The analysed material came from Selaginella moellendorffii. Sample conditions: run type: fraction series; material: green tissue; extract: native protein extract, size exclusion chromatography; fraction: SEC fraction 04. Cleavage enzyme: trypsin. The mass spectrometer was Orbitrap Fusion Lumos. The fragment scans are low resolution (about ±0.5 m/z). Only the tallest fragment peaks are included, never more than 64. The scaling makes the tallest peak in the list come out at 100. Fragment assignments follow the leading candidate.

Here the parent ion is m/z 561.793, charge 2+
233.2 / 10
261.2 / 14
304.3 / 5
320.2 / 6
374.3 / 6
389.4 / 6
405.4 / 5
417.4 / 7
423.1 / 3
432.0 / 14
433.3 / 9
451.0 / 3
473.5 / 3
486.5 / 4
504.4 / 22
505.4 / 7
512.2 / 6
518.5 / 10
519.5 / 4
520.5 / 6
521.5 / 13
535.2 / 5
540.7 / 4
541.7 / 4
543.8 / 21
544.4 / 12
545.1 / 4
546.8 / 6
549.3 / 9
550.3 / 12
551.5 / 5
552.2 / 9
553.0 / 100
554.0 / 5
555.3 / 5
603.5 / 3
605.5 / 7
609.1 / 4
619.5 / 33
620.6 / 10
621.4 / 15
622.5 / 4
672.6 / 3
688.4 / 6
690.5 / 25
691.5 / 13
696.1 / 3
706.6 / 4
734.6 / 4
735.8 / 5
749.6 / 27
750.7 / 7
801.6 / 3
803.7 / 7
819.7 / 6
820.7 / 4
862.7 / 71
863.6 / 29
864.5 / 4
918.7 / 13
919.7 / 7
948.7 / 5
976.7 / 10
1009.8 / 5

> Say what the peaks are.
y2+ 304.3, y3+ 417.4, y4+ 518.5, y5+ 619.5, y6+ 690.5, y7+ 803.7, y8+ 918.7, b3+ 320.2, b4+ 433.3, b5+ 504.4, b6+ 605.5, b7+ 706.6, b8+ 819.7, b9+ 948.7, y6-H2O+ 672.6, b5-H2O+ 486.5, b7-H2O+ 688.4, b8-H2O+ 801.6, a4+ 405.4, precursor-H2O++ 553.0, b5+ 13C 505.4, y4+ 13C 519.5, y5+ 13C 620.6, y6+ 13C 691.5, y8+ 13C 919.7

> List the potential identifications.
GFDLATTLER (0.99)

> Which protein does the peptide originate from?
non-specific serine/threonine protein kinase (PHOT2-1, D8RKK4), residues 398 to 407; it is shared, with other genes numbering 1.

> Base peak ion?
The peak at m/z 553.0 is precursor-H2O++: the whole peptide after loss of water.